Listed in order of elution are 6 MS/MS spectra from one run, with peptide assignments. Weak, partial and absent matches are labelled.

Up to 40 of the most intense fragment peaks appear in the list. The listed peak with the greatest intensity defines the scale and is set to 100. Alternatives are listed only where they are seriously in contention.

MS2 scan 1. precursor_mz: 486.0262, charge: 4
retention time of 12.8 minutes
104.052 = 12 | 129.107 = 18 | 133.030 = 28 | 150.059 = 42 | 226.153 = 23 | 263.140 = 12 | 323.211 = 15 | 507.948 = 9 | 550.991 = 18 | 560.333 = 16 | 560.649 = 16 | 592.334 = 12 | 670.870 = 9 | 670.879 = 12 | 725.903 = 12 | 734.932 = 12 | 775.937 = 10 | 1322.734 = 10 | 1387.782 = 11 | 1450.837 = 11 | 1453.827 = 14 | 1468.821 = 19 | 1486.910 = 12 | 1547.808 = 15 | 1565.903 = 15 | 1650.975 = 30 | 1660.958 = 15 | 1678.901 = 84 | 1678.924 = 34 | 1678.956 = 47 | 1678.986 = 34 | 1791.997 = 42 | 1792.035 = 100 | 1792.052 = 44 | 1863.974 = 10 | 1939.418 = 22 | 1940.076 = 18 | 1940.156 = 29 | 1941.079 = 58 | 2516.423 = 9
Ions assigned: {"imm. M": 104.052, "y1": 150.059, "b2": 226.153, "y2": 263.140, "b3": 323.211, "b15³⁺": 560.333, "b13-H2O²⁺": 725.903, "b13²⁺": 734.932, "b13-H2O": 1450.837, "b13": 1468.821, "b14-H2O": 1547.808, "b14": 1565.903, "a15": 1650.975, "b15-H2O": 1660.958, "b15": 1678.956, "b16": 1792.035, "prec": 1941.079}
Top hit: KPPKPVSKM[Oxidation]RMATPLLM (45%) or KPPKPVSKMRM[Oxidation]ATPLLM (45%)

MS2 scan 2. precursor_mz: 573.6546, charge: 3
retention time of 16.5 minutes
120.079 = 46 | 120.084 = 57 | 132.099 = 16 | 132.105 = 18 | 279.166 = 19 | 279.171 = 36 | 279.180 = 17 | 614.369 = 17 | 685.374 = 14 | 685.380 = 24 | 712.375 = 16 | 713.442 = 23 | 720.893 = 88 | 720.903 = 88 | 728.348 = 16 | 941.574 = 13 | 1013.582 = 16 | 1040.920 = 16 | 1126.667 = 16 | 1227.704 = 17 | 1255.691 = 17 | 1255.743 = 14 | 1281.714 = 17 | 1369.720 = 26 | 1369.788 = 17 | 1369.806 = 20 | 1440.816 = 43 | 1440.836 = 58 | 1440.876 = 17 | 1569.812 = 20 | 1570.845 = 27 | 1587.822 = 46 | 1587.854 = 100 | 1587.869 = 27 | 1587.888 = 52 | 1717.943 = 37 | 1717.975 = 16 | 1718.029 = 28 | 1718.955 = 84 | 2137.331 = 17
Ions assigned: {"imm. F": 120.079, "y1": 132.099, "y2": 279.171, "b5": 614.369, "b12²⁺": 685.374, "b13-NH3²⁺": 712.375, "b6": 713.442, "b13²⁺": 720.893, "b9": 1013.582, "b10": 1126.667, "a11": 1227.704, "b11": 1255.691, "b12": 1369.720, "b13": 1440.816, "b14-H2O": 1569.812, "b14-NH3": 1570.845, "b14": 1587.854, "prec": 1718.955}
Top hit: SIRKEVKGDLENAFL (99%)
Mods: none

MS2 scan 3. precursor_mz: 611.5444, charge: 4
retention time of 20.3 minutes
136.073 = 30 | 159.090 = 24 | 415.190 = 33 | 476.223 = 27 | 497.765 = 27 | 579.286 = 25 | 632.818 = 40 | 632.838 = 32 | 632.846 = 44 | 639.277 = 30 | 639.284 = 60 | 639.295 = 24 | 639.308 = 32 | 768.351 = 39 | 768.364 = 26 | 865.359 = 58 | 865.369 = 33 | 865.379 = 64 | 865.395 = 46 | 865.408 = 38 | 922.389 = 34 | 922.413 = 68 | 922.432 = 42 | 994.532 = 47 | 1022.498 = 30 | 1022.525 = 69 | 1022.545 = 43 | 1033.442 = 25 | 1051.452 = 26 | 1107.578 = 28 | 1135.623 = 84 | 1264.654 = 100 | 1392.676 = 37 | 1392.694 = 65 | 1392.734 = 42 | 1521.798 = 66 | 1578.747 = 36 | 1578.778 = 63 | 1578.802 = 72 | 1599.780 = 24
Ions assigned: {"imm. Y": 136.073, "imm. W": 159.090, "b3": 415.190, "y3": 476.223, "b10²⁺": 632.818, "y4": 639.284, "y5": 768.351, "y6": 865.379, "y7": 922.413, "a8": 994.532, "b8": 1022.525, "y8-H2O": 1033.442, "y8": 1051.452, "b9": 1135.623, "b10": 1264.654, "b11": 1392.694, "b12": 1521.798, "b13": 1578.778}
Top hit: REEPRAPWIEQEGPEYWDR (99%)
Mods: none

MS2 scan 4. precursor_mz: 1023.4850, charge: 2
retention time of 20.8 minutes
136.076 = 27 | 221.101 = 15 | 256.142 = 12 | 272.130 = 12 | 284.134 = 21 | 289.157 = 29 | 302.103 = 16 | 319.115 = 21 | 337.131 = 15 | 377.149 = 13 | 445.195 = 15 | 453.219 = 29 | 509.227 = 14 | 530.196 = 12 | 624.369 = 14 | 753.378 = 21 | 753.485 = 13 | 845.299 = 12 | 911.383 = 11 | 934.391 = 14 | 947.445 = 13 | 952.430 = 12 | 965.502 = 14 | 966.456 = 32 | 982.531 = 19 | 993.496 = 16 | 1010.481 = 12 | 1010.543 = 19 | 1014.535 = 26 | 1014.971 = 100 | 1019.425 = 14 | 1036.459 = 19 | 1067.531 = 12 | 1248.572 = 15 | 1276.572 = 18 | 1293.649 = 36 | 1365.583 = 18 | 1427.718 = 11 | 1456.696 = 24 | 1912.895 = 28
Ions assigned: {"imm. Y": 136.076, "y2-NH3": 272.130, "y2": 289.157, "b5": 624.369, "b6": 753.378, "b8-NH3": 993.496, "b8": 1010.481, "prec-NH3²⁺": 1014.971, "y8-NH3": 1019.425, "y8": 1036.459, "b9": 1067.531, "b11-NH3": 1276.572, "b11": 1293.649, "b12": 1456.696}
Top hit: RAPWIEQEGPEYWDRN (90%)
Mods: none

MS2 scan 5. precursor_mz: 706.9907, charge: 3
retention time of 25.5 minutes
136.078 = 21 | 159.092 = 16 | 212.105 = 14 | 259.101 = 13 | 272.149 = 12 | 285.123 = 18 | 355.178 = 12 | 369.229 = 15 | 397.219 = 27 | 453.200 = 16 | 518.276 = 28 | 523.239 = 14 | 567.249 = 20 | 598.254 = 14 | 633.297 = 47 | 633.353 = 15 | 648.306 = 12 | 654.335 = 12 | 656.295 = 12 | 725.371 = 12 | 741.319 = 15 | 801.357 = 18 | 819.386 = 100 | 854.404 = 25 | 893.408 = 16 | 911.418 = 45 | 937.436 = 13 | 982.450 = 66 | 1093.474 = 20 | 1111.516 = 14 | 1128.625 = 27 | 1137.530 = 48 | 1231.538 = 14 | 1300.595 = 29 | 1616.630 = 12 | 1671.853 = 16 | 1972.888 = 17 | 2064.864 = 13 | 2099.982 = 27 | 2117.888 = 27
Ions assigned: {"imm. Y": 136.078, "imm. W": 159.092, "b3": 355.178, "y4": 518.276, "y5": 633.297, "int(PWIEQ)": 654.335, "b6": 725.371, "y6-H2O": 801.357, "y6": 819.386, "b7": 854.404, "b8-H2O": 893.408, "b8": 911.418, "y7": 982.450, "y8-H2O": 1093.474, "y8": 1111.516, "b10": 1137.530, "b11": 1300.595, "b16": 1972.888}
Top hit: APWIEQEGPEYWDRNTQ (98%)
Mods: none

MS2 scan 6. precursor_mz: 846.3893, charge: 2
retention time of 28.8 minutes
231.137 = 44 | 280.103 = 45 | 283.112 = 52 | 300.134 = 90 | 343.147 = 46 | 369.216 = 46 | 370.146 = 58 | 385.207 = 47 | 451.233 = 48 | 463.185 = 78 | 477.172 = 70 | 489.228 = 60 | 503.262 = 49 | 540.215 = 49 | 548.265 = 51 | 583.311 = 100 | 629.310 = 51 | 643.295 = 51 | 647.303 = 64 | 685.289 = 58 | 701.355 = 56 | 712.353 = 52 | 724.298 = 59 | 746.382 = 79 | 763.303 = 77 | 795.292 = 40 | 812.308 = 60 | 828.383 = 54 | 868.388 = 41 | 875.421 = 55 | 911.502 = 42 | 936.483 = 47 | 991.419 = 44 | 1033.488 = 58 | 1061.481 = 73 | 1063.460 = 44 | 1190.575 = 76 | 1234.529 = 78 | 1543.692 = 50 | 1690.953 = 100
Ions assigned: {"int(NGQ)": 300.134, "b4": 463.185, "int(PSDIAV)": 583.311, "b6-H2O": 629.310, "b6": 647.303, "b7": 746.382, "b8": 875.421, "b9": 1061.481, "b10": 1190.575}
Top hit: YPSDIAVEWESNGQP (90%)
Mods: none

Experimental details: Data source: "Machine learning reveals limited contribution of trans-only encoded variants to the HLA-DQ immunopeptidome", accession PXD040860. Species of origin: Homo sapiens. Sample conditions: run type: fraction series; strain: IHW09023; material: HLA-homozygous B lymphoblastoid cells; medium: RPMI with 15% fetal bovine serum and sodium pyruvate; extract: HLA-DQ-bound peptides (SPVL3 antibody affinity eluate); fraction: RP-HPLC fraction 22. Which protease was used? None; the peptides were measured undigested. Which instrument? TripleTOF 5600.